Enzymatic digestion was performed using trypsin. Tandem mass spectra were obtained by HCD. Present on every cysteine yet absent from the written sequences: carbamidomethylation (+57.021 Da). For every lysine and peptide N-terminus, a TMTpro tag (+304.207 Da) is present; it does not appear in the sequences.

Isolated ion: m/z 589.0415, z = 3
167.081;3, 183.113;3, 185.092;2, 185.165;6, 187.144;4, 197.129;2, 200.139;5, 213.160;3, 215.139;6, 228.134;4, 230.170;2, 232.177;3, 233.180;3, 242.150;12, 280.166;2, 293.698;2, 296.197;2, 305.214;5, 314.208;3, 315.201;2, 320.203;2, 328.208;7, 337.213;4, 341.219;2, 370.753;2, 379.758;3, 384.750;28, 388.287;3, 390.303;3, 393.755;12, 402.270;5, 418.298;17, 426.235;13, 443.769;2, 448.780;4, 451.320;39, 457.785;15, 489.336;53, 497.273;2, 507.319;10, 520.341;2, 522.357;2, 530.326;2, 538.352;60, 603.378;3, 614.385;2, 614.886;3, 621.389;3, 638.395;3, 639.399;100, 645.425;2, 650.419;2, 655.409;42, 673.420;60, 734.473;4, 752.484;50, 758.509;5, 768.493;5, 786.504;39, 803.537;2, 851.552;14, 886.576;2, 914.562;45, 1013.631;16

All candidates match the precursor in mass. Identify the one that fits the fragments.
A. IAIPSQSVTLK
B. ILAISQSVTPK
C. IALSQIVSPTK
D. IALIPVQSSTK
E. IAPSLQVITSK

Candidate E. Matching b and y ions: 6 for A, 2 for B, 3 for C, 5 for D and 12 for E.

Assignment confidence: almost certain, 99%
Assigned peaks:
639.399	y3
538.352	y2
673.420	b4
489.336	b2
752.484	y4
914.562	b6
655.409	b4-H2O
786.504	b5
451.320	y1
418.298	b1
1013.631	b7
851.552	y5
426.235	internal PSLQ
242.150	internal LQ
215.139	internal IT
185.165	internal VI-CO
768.493	b5-H2O
305.214	tag ion
758.509	a5
200.139	internal QV-CO
228.134	internal QV
734.473	y4-H2O
187.144	internal IT-CO
621.389	y3-H2O
390.303	a1
167.081	internal PS-H2O
213.160	internal VI
314.208	internal VIT
520.341	y2-H2O
296.197	internal VIT-H2O
185.092	internal PS
645.425	a4
341.219	internal LQV
320.203	y3^2
197.129	internal IT-H2O